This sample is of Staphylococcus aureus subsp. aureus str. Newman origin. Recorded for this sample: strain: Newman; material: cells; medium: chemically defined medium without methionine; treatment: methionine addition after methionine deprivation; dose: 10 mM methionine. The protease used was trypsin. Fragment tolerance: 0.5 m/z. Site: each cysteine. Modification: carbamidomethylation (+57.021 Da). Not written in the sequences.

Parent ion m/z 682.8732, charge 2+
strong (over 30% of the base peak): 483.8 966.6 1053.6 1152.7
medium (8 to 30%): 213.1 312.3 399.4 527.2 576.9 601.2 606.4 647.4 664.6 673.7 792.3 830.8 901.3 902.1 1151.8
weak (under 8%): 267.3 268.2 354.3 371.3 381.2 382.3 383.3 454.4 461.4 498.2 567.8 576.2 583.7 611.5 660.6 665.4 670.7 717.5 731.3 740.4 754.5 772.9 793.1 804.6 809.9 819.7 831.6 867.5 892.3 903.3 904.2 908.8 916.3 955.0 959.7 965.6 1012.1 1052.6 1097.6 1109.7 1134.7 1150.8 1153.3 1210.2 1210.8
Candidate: VIVSPEEIDDLK[Label:13C(6)15N(2)]
Confidence in the match: 99%
Modifications: a heavy SILAC label on K12; Elemental formula: C54[13C]6H101N11[15N]2O22; Error: -0.6 ppm; Protein's organism: Staphylococcus aureus; Residues the ladder does not order: V1-I2, P5-E6, L11-K12
Ion assignments:
y10+	1152.7
y9+	1053.6
y8+	966.6
y8++	483.8
parent-H2O++	673.7
y10++	576.9
y9++	527.2
b3+	312.3
b4+	399.4
b2+	213.1
y4+	498.2
b10+	1097.6
y5+	611.5
b8+	867.5
b4-H2O+	381.2
y6+	740.4
y2+	268.2
b7+	754.5
a4+	371.3
y3+	383.3
y10-H2O+	1134.7